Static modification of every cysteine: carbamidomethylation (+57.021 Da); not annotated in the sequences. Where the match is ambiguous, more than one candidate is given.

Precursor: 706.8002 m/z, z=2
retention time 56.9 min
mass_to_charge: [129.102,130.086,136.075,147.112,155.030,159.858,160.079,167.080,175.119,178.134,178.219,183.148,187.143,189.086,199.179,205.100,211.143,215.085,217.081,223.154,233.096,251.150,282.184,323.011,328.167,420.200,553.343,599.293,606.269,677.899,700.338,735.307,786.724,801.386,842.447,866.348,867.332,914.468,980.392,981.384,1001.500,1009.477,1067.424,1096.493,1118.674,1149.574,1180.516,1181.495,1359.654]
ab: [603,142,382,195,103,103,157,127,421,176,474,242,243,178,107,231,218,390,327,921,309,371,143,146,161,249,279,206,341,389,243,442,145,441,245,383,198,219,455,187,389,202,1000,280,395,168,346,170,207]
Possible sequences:
- MTISNMEADMNR [very high, 99%]
Mods: none; Theoretical neutral mass: 1411.5894 Da; Explained intensity: 33%; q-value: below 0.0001; Source protein: Kinesin-like protein KIF21A (KIF21A, Q7Z4S6); Organism: Homo sapiens; Neutral mass: 1411.586 Da; Order not fixed by the main ion series: M1-T2, A8-D9, M10-N11
Fragment matches: 1067.424: y9, 980.392: y8, 735.307: y6, 175.119: y1, 215.085: b2-H2O, 866.348: y7, 1180.516: y10, 606.269: y5, 233.096: b2, 420.200: y3, 205.100: a2, 328.167: b3-H2O
Further peaks fit a co-eluting peptide: HIGKPLLGGPFSLTTHTGER, 3+, precursor 706.72. Ions: 251.150: b2, 599.293: y5, 700.338: y6, 801.386: y7, 914.468: y8, 1001.500: y9

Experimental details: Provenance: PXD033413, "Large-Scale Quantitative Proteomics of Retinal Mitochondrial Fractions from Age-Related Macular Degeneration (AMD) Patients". The sample was taken from Homo sapiens. The sample: material: retinal pigment epithelium, organelle-enriched fraction; clinical group: early AMD (Minnesota Grading System stage 2). Protein digestion was performed with trypsin. Note that the instrument was Orbitrap Fusion Lumos.